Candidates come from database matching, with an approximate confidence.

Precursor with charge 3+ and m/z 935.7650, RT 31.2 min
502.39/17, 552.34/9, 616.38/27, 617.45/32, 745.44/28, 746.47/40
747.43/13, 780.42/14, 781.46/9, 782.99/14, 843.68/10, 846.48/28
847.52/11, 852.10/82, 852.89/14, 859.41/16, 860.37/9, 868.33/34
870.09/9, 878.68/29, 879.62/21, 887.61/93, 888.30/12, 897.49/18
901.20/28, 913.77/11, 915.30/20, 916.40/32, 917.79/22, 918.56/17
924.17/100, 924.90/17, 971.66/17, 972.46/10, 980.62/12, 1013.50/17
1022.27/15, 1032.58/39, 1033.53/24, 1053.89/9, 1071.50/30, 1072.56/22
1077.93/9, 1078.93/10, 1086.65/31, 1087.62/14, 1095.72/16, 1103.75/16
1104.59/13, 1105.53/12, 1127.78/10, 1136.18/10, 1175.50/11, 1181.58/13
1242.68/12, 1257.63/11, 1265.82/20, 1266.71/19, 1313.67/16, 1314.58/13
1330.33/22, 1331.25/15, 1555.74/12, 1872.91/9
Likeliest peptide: VC[Carbamidomethyl]YLDEYQGNAGANFAVSTENGGLGAK
Reliability: 99%
Calculated monoisotopic mass: 2804.2712 Da
Mass error: +0.7 ppm
Explained intensity: 51%
Measured neutral mass: 2804.273 Da
Stretches of unproven order: V1-D5, Y7-Q8, G9-N10, G12-N14, G22-A26
Fragment ions:
- b16++, 887.61
- b15++, 852.10
- y11, 1032.58
- y19++, 868.33
- b20-H2O++, 1086.65
- b8, 1071.50
- y8, 745.44
- y9, 846.48
- y7, 616.38
- y11 iso1, 1033.53
- b26++, 1330.33
- b8 iso1, 1072.56
- b18-H2O++, 971.66
- y6, 502.39
- y21++, 1013.50
- b20++, 1095.72
- b11, 1313.67
- y12, 1103.75
- b6, 780.42
- b11 iso1, 1314.58
- y12 iso1, 1104.59
- b18++, 980.62
- b10, 1242.68
- b14, 1555.74
- y9 iso1, 847.52
- b17, 1872.91
- y12++, 552.34
- y22++, 1077.93
- b6 iso1, 781.46

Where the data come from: Biological source: Eubacterium limosum. Experimental condition: strain: ATCC 8486; genome: CP019962.1; material: cells; treatment: gamma-butyrobetaine as growth substrate; dose: 50 mM; medium: defined anaerobic low salt medium. Proteins were proteolysed with trypsin. Which instrument? Orbitrap Fusion. Fragment masses are of low resolution, good to about 0.5 m/z.